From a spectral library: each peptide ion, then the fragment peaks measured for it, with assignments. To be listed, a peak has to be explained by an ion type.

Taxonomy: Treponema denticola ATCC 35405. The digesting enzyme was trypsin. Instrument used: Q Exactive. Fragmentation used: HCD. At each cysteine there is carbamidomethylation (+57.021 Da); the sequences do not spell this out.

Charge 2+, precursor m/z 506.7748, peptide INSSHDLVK
129.1023/799 = y1-H2O+;130.0862/999 = y1-NH3+;147.1127/986 = y1+;
174.0875/68 = int NS-CO;200.1397/223 = a2+;202.0820/146 = int NS;
211.1078/191 = b2-NH3+;225.0987/116 = int SH;228.1342/358 = b2+;
246.1812/193 = y2+;253.0927/429 = int HD;340.1252/274 = int SHD;
359.2648/161 = y3+;366.1772/279 = int HDL;426.1715/66 = int NSSH;
427.1567/708 = int SSHD;441.2266/67 = y8-H2O++;441.7213/138 = y8-NH3++;
453.2074/230 = int SHDL;465.2457/158 = int HDLV;474.2909/321 = y4+;
522.2280/123 = b5-NH3+;611.3538/270 = y5+;626.2911/130 = a6+;
636.2752/79 = b6-H2O+;637.2569/339 = b6-NH3+;654.2838/745 = b6+;
698.3792/223 = y6+;785.4119/529 = y7+;882.4383/152 = y8-NH3+;
899.4570/468 = y8+
Assignment confidence: very strong, 99%

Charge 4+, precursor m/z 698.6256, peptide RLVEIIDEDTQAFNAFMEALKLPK
120.0811/573 = Imm-F;129.1024/317 = y1-H2O+;130.0863/66 = y1-NH3+;
147.1130/157 = y1+;186.0877/52 = int NA;189.0874/55 = int DT-CO;
191.1181/86 = int AF-CO;199.0716/84 = int DT-H2O;200.1033/59 = int QA;
217.0814/205 = int DT;219.1131/74 = int AF;226.1552/105 = y2-H2O+;
227.0663/64 = int DE-H2O;229.1182/131 = int VE;230.1134/128 = int TQ;
242.1847/53 = int LK;244.1658/534 = y2+;245.0765/225 = int DE;
262.1192/122 = int FN;332.1275/79 = int MEA;333.1569/167 = int AFN;
341.2653/47 = a3+;357.2496/133 = y3+;360.1043/96 = int DED;
369.2610/107 = b3+;404.1922/52 = int AFNA;426.3084/60 = int ALKL;
470.3094/129 = a4+;479.1966/48 = int AFME;481.2789/59 = b4-NH3+;
485.3455/76 = y4+;498.3042/999 = b4+;583.3939/236 = a5+;
598.4304/55 = y5+;611.3886/862 = b5+;669.4672/83 = y6+;
696.4780/185 = a6+;724.4728/320 = b6+;798.5082/99 = y7+;
839.4989/393 = b7+;929.5501/116 = y8+;968.5482/83 = b8+;
1076.6173/85 = y9+;1083.5698/165 = b9+;1147.6528/62 = y10+;
1166.6095/56 = b10-H2O+
Assignment confidence: very strong, 99%

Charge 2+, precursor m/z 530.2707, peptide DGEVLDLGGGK
129.1024/967 = y1-H2O+;130.0865/172 = y1-NH3+;145.0609/320 = a2+;
147.1133/290 = y1+;155.0452/54 = b2-H2O+;159.0766/63 = int GE-CO;
173.0560/808 = b2+;185.1651/92 = int VL-CO;186.1245/89 = y2-H2O+;
187.0717/247 = int GE;187.1079/50 = y2-NH3+;201.1240/234 = int EV-CO;
204.1346/287 = y2+;213.1602/68 = int VL;229.1185/250 = int EV;
261.1560/444 = y3+;274.1034/166 = a3+;284.0887/239 = b3-H2O+;
286.1408/91 = int GEV;302.0987/961 = b3+;318.1777/999 = y4+;
328.1872/179 = int VLD;343.1620/59 = int DLGG;383.1564/23 = b4-H2O+;
399.2245/50 = int GEVL;401.1681/66 = b4+;431.2619/871 = y5+;
546.2892/734 = y6+;641.3625/52 = y7-H2O+;659.3732/804 = y7+;
758.4415/377 = y8+
Assignment confidence: very strong, 99%

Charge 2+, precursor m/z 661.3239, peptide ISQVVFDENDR
120.0811/556 = Imm-F;158.0931/177 = y1-NH3+;173.1291/286 = a2+;
175.1193/999 = y1+;183.1131/320 = b2-H2O+;201.1238/521 = b2+;
311.1721/276 = b3-H2O+;315.1671/234 = int SQV;329.1817/367 = b3+;
346.2102/118 = int VVF;398.1687/123 = y6++;404.1882/162 = y3+;
533.2313/601 = y4+;648.2578/287 = y5+;795.3273/841 = y6+;
894.3966/940 = y7+;993.4602/456 = y8+;1208.5580/148 = y10+
Assignment confidence: very strong, 99%

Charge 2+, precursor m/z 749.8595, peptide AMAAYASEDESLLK
129.1025/416 = y1-H2O+;130.0865/107 = y1-NH3+;136.0759/557 = Imm-Y;
143.0818/53 = int AA;147.1131/185 = y1+;159.0768/71 = int AS;
175.0904/708 = a2+;201.1239/69 = int SL;203.0852/999 = b2+;
207.1130/203 = int AY-CO;217.0817/53 = int SE;235.1079/171 = int AY;
245.0768/110 = int ED;260.1973/158 = y2+;274.1223/855 = b3+;
306.1453/238 = int AAY;314.0986/84 = int SED-H2O;317.1653/79 = a4+;
332.1095/139 = int SED;345.1595/154 = b4+;373.2815/99 = y3+;
377.1823/111 = int AAYA;403.1465/51 = int ASED;460.3130/193 = y4+;
461.1523/74 = int SEDE;589.3572/134 = y5+;833.4291/59 = y7+;
920.4590/290 = y8+;991.4956/332 = y9+;1154.5619/178 = y10+;
1225.5930/85 = y11+;1296.6361/53 = y12+
Assignment confidence: very strong, 99%

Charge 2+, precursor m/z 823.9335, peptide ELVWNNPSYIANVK
129.1023/148 = y1-H2O+;136.0757/180 = Imm-Y;147.1130/183 = y1+;
159.0919/739 = Imm-W;215.1392/970 = a2+;225.1230/180 = b2-H2O+;
243.1341/999 = b2+;299.1718/118 = int IAN;330.1450/109 = int PSY-H2O;
342.2068/282 = b3+;348.1554/176 = int PSY;360.2259/198 = y3+;
414.2366/134 = y4-NH3+;431.2617/434 = y4+;461.2397/118 = int PSYI;
544.3458/213 = y5+;646.3222/139 = int PSYIAN;707.4101/114 = y6+;
891.4941/529 = y8+;1005.5368/154 = y9+;1119.5825/152 = y10+;
1305.6614/115 = y11+
Assignment confidence: very strong, 99%